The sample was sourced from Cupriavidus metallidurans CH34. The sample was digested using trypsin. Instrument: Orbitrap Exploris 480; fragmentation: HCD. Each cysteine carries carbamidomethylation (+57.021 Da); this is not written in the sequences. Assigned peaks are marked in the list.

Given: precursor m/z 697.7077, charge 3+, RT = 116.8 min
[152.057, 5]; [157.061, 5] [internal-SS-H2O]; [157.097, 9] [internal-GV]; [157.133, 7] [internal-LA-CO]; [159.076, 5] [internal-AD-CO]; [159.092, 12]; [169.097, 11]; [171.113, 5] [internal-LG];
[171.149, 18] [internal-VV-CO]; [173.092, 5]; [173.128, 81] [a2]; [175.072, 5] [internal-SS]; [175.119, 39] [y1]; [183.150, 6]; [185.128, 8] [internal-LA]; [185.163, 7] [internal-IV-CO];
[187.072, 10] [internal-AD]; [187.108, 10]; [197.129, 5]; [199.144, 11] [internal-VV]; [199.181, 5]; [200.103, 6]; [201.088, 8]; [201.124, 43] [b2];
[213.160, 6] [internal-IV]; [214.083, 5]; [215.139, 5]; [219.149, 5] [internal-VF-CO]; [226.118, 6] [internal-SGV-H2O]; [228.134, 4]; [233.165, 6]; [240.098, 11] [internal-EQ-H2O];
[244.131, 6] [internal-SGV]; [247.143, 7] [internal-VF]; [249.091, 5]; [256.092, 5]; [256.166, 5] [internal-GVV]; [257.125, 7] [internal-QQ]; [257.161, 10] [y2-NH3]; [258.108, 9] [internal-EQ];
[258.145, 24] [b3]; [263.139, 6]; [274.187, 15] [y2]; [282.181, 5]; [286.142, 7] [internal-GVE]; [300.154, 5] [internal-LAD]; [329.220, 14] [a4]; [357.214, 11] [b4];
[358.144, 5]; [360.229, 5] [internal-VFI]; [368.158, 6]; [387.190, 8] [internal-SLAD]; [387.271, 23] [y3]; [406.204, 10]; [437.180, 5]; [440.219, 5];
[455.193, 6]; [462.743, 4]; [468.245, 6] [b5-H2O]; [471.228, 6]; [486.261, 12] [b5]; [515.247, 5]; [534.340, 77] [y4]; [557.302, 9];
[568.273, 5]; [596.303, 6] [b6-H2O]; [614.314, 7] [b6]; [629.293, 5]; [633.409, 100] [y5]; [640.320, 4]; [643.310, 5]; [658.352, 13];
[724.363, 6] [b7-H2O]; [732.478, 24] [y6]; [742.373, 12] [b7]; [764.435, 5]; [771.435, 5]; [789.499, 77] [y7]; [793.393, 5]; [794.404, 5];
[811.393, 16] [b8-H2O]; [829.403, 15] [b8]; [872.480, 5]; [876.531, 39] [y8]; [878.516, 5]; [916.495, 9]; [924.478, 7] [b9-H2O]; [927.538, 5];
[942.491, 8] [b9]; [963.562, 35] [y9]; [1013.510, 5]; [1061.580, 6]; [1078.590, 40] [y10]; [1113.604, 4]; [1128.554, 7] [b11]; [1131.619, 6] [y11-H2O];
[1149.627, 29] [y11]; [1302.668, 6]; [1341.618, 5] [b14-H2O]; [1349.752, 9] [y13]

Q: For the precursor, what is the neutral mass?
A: The value is 2090.101 Da, the product of (m/z − 1.00728) and 3.

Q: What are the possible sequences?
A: SLGVEQQSLADSSGVVFIVR (confidence 0.99)

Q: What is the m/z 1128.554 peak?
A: m/z 1128.554 represents b11, namely the first 11 residues (SLGVEQQSLAD), charge 1+.

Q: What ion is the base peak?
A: The signal at m/z 633.409 corresponds to y5, namely the last 5 residues (VFIVR), charge 1+.

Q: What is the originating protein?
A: Acyl-CoA thioesterase (ybgC, Q1LJX4), residues 40 to 59.